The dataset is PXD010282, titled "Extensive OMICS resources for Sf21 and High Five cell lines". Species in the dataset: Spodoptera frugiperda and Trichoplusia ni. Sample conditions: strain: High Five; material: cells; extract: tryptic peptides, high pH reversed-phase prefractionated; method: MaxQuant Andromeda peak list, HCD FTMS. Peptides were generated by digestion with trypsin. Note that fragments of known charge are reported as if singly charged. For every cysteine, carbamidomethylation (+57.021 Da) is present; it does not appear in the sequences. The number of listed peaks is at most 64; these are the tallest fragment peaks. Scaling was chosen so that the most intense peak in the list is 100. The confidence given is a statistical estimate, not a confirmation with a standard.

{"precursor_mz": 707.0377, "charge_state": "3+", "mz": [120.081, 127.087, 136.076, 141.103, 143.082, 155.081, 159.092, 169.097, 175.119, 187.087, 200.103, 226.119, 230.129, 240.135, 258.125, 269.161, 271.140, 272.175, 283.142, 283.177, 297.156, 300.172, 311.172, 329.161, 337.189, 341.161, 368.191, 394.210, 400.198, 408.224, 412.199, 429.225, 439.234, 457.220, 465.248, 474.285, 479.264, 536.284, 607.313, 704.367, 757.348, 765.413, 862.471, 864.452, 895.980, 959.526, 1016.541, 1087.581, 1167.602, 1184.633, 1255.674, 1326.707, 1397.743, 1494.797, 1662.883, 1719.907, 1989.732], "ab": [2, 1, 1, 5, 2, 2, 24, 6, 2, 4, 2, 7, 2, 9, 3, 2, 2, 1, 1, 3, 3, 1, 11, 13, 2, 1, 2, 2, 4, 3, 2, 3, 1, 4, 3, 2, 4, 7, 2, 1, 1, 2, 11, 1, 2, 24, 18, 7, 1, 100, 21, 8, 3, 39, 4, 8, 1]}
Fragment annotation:
127.087: int(GP-CO)
141.103: int(PA-CO)
143.082: b2
155.081: int(GP)
159.092: imm W
169.097: int(PA)
175.119: y1
226.119: int(AGP)
230.129: int(AW-CO)
240.135: int(APA)
258.125: int(AW)
272.175: int(WL-CO)
297.156: int(AGPA)
300.172: int(WL)
311.172: int(APAA)
329.161: b3
337.189: int(PAPA)
400.198: b4
408.224: int(PAPAA)
412.199: int(WAGP)
429.225: a5
457.220: b5
474.285: y3
479.264: int(PAPAAA)
765.413: y6
862.471: y7
895.980: y19 2+
959.526: y8
1016.541: y9
1087.581: y10
1167.602: y11-NH3
1184.633: y11
1255.674: y12
1326.707: y13
1397.743: y14
1494.797: y15
1662.883: y17
1719.907: y18
Proposed peptide: AAWAGPAPAAAPAGPPGPHWLR
Probability correct: 0.99
Lower-ranked matches: none
Molecular formula: C100H143N29O23
Precursor mass error: +0.1 ppm
Bonds covered: 16 of 21
Order not shown by the fragments: P6-A7, G17-H19, W20-L21